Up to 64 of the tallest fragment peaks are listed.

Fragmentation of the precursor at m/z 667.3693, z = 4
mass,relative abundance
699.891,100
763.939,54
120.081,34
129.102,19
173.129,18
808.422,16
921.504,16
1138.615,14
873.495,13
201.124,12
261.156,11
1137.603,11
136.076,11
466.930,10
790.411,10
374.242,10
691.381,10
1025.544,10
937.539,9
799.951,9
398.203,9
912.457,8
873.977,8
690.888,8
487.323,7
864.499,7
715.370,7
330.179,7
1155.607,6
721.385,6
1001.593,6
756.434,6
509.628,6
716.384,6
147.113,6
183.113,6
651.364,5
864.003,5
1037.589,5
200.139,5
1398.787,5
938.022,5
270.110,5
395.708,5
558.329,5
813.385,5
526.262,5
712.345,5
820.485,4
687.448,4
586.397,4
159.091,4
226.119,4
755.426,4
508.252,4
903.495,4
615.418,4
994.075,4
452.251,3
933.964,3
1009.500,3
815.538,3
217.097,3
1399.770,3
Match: KVTAGTYSLFSIPGDKQWTVILNK [0.99]
Theoretical neutral mass: 2665.4479 Da; Mass error: +0.1 ppm; Bond coverage: 15 of 23; Protein: Asparagine synthetase B (Celly_2289, F0RGB8); Residues: 95-118; Organism: Cellulophaga lytica; Measured neutral mass: 2665.448 Da
Annotation:
- y1, 147.113
- y2, 261.156
- y3, 374.242
- y4, 487.323
- y5, 586.397
- y6, 687.448
- y8, 1001.593
- y11++, 651.364
- y12, 1398.787
- y12++, 699.891
- y12+++, 466.930
- y13++, 756.434
- y14++, 799.951
- y15++, 873.495
- b6, 558.329
- b7, 721.385
- b8, 808.422
- b9, 921.504
- b11, 1155.607
- y1-H2O, 129.102
- y12-H2O++, 690.888
- y12-NH3++, 691.381
- b8-H2O, 790.411
- b8-H2O++, 395.708
- b9-H2O, 903.495
- b9-H2O++, 452.251
- b11-H2O, 1137.603
- b21-NH3++, 1138.615
- internal VT-CO, 173.129
- internal VT-H2O, 183.113
- internal VT, 201.124
- internal PGD, 270.110
- internal PGDK, 398.203
- internal PGDKQ, 526.262
- internal PGDKQW, 712.345
- imm(F), 120.081
- imm(Y), 136.076
- imm(W), 159.091

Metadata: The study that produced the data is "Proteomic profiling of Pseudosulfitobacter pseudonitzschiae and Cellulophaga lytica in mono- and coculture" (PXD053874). Organisms in this study: Cellulophaga lytica and Pseudosulfitobacter pseudonitzschiae. Experimental condition: material: cells from agar colonies; medium: RMAR agar (1.2% agar). The peptides result from digestion with trypsin. Instrument: Orbitrap Exploris 480 (fragmentation by HCD).